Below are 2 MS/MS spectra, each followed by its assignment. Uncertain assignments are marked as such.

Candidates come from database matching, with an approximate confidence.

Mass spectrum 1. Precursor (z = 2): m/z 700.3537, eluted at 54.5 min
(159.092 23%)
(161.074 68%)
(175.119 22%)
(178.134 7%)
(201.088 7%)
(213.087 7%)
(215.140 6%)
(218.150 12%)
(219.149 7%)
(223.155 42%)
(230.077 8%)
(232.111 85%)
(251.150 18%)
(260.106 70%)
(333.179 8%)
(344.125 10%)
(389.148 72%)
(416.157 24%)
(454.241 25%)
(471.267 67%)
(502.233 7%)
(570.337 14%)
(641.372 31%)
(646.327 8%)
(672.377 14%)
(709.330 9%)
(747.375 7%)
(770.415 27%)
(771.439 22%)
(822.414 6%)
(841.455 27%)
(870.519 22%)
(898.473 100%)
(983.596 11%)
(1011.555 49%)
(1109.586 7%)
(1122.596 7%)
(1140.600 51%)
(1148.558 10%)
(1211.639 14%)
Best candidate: (+57.02)-MAELGAEAVPAQR (0.60) / M(+57.02)AELGAEAVPAQR (0.30)
Localization is not certain.
Precursor neutral mass: 1398.693 Da
Identified fragments, assuming the first:
(159.092 23%) [?]
(161.074 68%) [a1]
(175.119 22%) [y1]
(178.134 7%) [?]
(201.088 7%) [int(AE)]
(213.087 7%) [?]
(215.140 6%) [?]
(218.150 12%) [?]
(219.149 7%) [?]
(223.155 42%) [?]
(230.077 8%) [?]
(232.111 85%) [a2]
(251.150 18%) [?]
(260.106 70%) [b2]
(333.179 8%) [?]
(344.125 10%) [?]
(389.148 72%) [b3]
(416.157 24%) [?]
(454.241 25%) [y4-NH3]
(471.267 67%) [y4]
(502.233 7%) [b4]
(570.337 14%) [y5]
(641.372 31%) [y6]
(646.327 8%) [?]
(672.377 14%) [?]
(709.330 9%) [?]
(747.375 7%) [?]
(770.415 27%) [y7]
(771.439 22%) [?]
(822.414 6%) [?]
(841.455 27%) [y8]
(870.519 22%) [?]
(898.473 100%) [y9]
(983.596 11%) [?]
(1011.555 49%) [y10]
(1109.586 7%) [?]
(1122.596 7%) [y11-H2O]
(1140.600 51%) [y11]
(1148.558 10%) [?]
(1211.639 14%) [y12]

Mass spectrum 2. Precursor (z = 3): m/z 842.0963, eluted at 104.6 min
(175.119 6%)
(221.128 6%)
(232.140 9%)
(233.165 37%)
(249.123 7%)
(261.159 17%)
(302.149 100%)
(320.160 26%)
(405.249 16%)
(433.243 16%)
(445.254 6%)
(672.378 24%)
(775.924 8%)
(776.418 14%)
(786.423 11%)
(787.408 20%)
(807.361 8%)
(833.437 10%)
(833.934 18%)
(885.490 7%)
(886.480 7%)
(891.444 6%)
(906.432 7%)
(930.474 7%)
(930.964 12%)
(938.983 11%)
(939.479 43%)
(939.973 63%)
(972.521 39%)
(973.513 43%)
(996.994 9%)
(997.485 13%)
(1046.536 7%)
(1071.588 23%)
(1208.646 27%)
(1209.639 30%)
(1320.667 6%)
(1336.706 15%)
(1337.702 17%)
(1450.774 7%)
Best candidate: ATFIVDPDN(+0.98)TIQHVSVNNLNVGR (0.50) / ATFIVDPDNTIQ(+0.98)HVSVNNLNVGR (0.40) / ATFIVDPDNTIQHVSVN(+0.98)NLNVGR (0.10)
Localization is not certain.
Precursor neutral mass: 2523.267 Da
Identified fragments, assuming the first:
(175.119 6%) [y1]
(221.128 6%) [int(TF-CO)]
(232.140 9%) [y2]
(233.165 37%) [int(FI-CO)]
(249.123 7%) [int(TF)]
(261.159 17%) [int(FI)]
(302.149 100%) [b3-H2O]
(320.160 26%) [b3]
(405.249 16%) [a4]
(433.243 16%) [b4]
(445.254 6%) [y4]
(672.378 24%) [y6]
(775.924 8%) [y14^2+]
(776.418 14%) [?]
(786.423 11%) [y7]
(787.408 20%) [?]
(807.361 8%) [?]
(833.437 10%) [y15^2+]
(833.934 18%) [y15^2+ M+1]
(885.490 7%) [y8]
(886.480 7%) [?]
(891.444 6%) [?]
(906.432 7%) [?]
(930.474 7%) [y17-H2O^2+]
(930.964 12%) [y17-NH3^2+]
(938.983 11%) [?]
(939.479 43%) [y17^2+]
(939.973 63%) [y17^2+ M+1]
(972.521 39%) [y9]
(973.513 43%) [?]
(996.994 9%) [y18^2+]
(997.485 13%) [?]
(1046.536 7%) [?]
(1071.588 23%) [y10]
(1208.646 27%) [y11]
(1209.639 30%) [y11 M+1]
(1320.667 6%) [?]
(1336.706 15%) [y12]
(1337.702 17%) [y12 M+1]
(1450.774 7%) [?]

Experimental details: The sample was prepared from Cupriavidus metallidurans CH34. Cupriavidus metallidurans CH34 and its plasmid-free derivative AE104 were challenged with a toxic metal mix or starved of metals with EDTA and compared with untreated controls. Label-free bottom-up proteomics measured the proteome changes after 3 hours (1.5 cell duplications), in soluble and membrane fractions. Experimental condition: medium: Tris-buffered mineral salt medium with sodium gluconate. Digested with trypsin. Instrument used: Orbitrap Exploris 480. Fragmentation used: HCD.